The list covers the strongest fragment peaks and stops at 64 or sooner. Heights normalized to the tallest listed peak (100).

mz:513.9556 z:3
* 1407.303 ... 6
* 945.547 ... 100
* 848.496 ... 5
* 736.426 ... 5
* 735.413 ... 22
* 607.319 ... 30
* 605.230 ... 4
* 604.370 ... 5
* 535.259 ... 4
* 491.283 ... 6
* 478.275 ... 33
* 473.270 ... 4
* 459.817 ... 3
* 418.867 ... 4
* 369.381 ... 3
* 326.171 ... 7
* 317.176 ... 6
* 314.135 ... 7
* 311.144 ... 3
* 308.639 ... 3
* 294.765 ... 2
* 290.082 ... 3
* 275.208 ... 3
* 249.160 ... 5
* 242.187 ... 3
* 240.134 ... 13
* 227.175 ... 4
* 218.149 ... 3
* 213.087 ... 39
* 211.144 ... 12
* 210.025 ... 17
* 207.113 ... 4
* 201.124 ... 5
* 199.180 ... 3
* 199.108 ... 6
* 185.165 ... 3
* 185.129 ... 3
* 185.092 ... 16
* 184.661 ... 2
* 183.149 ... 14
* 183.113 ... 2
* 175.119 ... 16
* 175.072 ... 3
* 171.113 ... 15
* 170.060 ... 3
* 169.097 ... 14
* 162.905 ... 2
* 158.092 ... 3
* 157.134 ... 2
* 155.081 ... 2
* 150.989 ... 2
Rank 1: APTPDLPLKEGVFR [99%]
Mods: none | Calculated monoisotopic mass: 1538.8457 Da | Mass error: -0.5 ppm | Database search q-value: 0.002 | Observed mass: 1538.845 Da | Order not shown by the fragments: A1-P2, T3-L6, G11-F13
Fragment ions: y1-NH3 158.092 | b2 169.097 | internal-PT-CO 171.113 | y1 175.119 | internal-LP-CO 183.149 | internal-PD-CO 185.092 | internal-PT 199.108 | internal-LP 211.144 | internal-PD 213.087 | internal-LK 242.187 | internal-TPD 314.135 | internal-PDL 326.171 | y4 478.275 | y5 607.319 | y6 735.413 | y7 848.496 | y8 945.547

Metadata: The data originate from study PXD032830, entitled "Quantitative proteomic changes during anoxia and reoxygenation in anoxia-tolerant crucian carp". The study asks how the proteome of the anoxia-tolerant crucian carp responds to anoxia and reoxygenation. Brain, heart and liver from fish kept in normoxia, five days of anoxia, or five days of anoxia plus one day of reoxygenation (six fish per group) were analysed by label-free proteomics. Conditions of this sample: organism: Carassius carassius. Digest: trypsin. The peptides were measured on Q Exactive.